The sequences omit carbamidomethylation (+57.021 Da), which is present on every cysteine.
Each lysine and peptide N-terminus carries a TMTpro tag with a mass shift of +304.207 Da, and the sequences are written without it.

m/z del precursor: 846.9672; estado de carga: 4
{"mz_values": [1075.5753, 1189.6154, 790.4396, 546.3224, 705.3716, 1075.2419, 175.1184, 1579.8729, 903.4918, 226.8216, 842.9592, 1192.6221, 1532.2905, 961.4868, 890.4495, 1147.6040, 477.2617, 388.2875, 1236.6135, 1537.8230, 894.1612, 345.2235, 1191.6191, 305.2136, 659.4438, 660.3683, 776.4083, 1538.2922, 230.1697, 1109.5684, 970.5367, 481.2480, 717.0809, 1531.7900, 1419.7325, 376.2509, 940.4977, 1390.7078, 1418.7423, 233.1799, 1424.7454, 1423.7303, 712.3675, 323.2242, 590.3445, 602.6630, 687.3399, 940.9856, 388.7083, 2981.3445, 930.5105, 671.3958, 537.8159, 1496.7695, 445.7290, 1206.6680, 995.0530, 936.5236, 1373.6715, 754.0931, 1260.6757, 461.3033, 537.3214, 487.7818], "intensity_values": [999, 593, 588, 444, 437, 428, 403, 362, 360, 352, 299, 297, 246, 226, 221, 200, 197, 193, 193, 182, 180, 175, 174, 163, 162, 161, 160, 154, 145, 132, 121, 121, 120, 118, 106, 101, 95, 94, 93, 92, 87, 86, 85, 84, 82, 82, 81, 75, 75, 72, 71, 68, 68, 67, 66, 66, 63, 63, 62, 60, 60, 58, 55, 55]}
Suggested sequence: GDIDANAFQHKPYLDQQLKDR [moderate, 65%]; else GDIDANAFQHKPYLDQQIKDR [very weak, 35%]
Neutral mass: 3383.840 Da
Ions assigned for the first candidate:
mz,ion
175.12,y1+
305.21,cleaved tag
477.26,b2+
537.32,y6-H2O++
537.82,y6-NH3++
546.32,y6++
590.34,b3+
602.66,b11+++
671.40,y11+++
687.34,b10++
705.37,b4+
717.08,y12+++
776.41,b5+
790.44,y10++
890.45,b6+
894.16,y17+++
903.49,b11++
961.49,b7+
1147.60,b15++
1206.67,y7+
1236.61,b9+
1373.67,b10+
1579.87,y10+

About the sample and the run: Protease for the digest: trypsin. Source instrument: Orbitrap Fusion Lumos.